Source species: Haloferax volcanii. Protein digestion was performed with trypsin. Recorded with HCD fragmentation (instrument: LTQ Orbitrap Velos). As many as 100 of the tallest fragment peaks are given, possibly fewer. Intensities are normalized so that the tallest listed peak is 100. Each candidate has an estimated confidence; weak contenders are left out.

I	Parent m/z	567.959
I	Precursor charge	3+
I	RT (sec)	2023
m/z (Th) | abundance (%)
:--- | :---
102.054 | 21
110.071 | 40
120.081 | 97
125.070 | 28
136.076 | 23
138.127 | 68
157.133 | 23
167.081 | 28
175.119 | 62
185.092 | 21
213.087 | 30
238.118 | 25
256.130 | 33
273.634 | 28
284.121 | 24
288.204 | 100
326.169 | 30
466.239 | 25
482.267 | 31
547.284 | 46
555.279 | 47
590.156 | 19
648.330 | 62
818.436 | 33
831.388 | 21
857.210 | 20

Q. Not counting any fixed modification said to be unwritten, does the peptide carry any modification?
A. No, there is none to report.

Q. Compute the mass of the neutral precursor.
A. Evaluating 3 × (m/z − 1.00728) gives 1700.855 Da.

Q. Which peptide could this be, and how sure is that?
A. PSAIADVTEGLTGSDLR
Conf.: confident, 99%
Lower-ranked matches: none

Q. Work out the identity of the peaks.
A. y2 = 288.20; y6 = 648.33; y1 = 175.12; b6 = 555.28; y5 = 547.28; b3 = 256.13; y8 = 818.44; b2-H2O = 167.08; b3-H2O = 238.12; b2 = 185.09; immonium E = 102.05

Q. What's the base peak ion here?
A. The annotation at m/z 288.204 is y2, which stands for the last 2 residues (LR), charge 1+.

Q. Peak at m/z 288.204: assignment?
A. m/z 288.204 is labelled y2, which refers to the last 2 residues (LR), charge 1+.

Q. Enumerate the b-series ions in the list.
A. b2, b3 and b6.

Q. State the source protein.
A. ATP-binding protein (JK351_12610, A0A8T5CEP5), residues 374 to 390; the same sequence is also encoded elsewhere (other genes: 1).